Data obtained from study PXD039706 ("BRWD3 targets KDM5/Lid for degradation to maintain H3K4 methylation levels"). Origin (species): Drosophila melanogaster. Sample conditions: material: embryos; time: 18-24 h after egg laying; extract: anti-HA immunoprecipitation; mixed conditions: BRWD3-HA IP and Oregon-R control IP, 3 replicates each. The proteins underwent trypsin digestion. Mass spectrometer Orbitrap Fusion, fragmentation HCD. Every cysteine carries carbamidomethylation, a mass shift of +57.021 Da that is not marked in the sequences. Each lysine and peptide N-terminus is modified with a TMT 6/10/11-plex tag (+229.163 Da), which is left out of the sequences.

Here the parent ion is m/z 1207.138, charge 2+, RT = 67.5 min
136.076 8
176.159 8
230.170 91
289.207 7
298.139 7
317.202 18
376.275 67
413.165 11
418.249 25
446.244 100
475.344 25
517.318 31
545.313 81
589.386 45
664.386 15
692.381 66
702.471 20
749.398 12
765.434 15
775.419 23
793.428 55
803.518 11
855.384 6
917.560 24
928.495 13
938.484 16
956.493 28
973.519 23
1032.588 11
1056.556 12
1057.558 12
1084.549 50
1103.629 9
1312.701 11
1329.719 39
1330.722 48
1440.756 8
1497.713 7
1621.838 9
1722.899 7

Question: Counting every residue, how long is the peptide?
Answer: Length: 17 residues.

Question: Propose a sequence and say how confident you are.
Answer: SEVFTYQPEADNTLNVK
P(correct): 99%

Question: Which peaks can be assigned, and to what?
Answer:
136.076,Imm-Y
230.170,tag ion
289.207,a1
298.139,internal PEA
317.202,b1
376.275,y1
413.165,internal PEAD
418.249,a2
446.244,b2
475.344,y2
517.318,a3
545.313,b3
589.386,y3
664.386,a4
692.381,b4
702.471,y4
765.434,a5
775.419,b5-H2O
793.428,b5
803.518,y5
917.560,y6
928.495,a6
938.484,b6-H2O
956.493,b6
1032.588,y7
1056.556,a7
1057.558,a7 isotope
1084.549,b7
1103.629,y8
1312.701,y10-NH3
1329.719,y10
1330.722,y10 isotope
1440.756,y11-NH3

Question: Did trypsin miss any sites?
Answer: There are none.